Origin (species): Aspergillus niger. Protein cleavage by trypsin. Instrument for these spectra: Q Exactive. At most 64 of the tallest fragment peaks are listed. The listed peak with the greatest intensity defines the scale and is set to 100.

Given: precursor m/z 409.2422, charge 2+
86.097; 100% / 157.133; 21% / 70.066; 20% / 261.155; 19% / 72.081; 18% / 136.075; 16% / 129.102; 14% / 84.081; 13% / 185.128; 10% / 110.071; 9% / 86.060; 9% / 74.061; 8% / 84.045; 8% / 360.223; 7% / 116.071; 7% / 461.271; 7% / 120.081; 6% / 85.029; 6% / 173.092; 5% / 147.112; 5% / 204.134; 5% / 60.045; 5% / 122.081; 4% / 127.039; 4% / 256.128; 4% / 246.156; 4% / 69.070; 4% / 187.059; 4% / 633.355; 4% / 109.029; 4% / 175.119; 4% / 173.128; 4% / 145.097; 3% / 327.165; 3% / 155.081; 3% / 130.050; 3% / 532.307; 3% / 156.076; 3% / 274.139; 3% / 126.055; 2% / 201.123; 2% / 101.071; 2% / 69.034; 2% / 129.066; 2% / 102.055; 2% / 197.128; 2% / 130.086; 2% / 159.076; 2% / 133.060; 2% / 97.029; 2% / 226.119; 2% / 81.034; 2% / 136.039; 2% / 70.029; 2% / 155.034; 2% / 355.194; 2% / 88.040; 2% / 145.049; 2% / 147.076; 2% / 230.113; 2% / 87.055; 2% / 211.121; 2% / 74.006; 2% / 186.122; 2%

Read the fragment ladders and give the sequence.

The precursor has m/z 409.2422 and charge 2+, which gives a neutral mass of 816.470 Da.

We read the y series from the C-terminus, starting from water plus a proton (19.018):
y1 147.112: +128.094 = K
y2 204.134: +57.022 = G
y3 261.155: +57.021 = G
y4 360.223: +99.068 = V
y5 461.271: +101.048 = T
y6 532.307: +71.036 = A
y7 633.355: +101.048 = T
Last y ion to whole peptide (MH+): 184.12 = perhaps A + L/I (order unknown)

These steps get as far as [184.12 Da]TATVGGK, leaving the gaps open.

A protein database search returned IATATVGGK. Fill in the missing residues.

184.12: IA, 184.121 by calculation
Total: 816.471 Da calculated, 816.470 Da from the precursor.

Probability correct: 99%
Peaks accounted for: y1 = 147.112; y2 = 204.134; y3 = 261.155; y4 = 360.223; y5 = 461.271; y6 = 532.307; y7 = 633.355; b2 = 185.128; y1-H2O = 129.102; y1-NH3 = 130.086; y2-H2O = 186.122; a2 = 157.133; int. AT-CO = 145.097; int. AT-H2O = 155.081; int. AT = 173.092; int. TV-CO = 173.128; int. TV = 201.123; int. TAT-H2O = 256.128; int. TAT = 274.139; immonium V = 72.081; immonium T = 74.061; immonium K-NH3 = 84.081; immonium L/I = 86.097